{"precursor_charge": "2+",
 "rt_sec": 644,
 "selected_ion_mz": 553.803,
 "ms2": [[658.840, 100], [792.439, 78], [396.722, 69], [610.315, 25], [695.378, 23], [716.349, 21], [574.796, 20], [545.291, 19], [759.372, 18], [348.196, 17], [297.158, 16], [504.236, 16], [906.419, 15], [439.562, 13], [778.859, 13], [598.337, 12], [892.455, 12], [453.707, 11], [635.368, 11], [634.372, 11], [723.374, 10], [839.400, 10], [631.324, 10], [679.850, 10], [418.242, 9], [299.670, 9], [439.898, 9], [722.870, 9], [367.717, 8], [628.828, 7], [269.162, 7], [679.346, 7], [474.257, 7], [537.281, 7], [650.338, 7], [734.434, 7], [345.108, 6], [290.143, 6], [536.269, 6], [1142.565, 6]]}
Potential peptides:
- AATAPPPPTGAR - 0.90
Mods: none; Theoretical neutral mass: 1105.5880 Da; Share of listed intensity explained: 33%; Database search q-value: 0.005; Protein: Protein-glutamate methylesterase/protein-glutamine glutaminase 3 (cheB3, Q1CZL0); Measured neutral mass: 1105.591 Da
Annotation: 297.158 is b4-H2O, 299.670 is y6^2, 348.196 is y7^2, 396.722 is y8^2, 545.291 is prec-NH3^2, 598.337 is y6, 792.439 is y8

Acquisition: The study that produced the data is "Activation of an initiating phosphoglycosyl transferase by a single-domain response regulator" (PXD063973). The sample was obtained from Myxococcus xanthus DK 1622. The sample: strain: DK1622 background; material: cells. Enzyme: trypsin. The measurements used Orbitrap Exploris 480 as the mass spectrometer and HCD for fragmentation.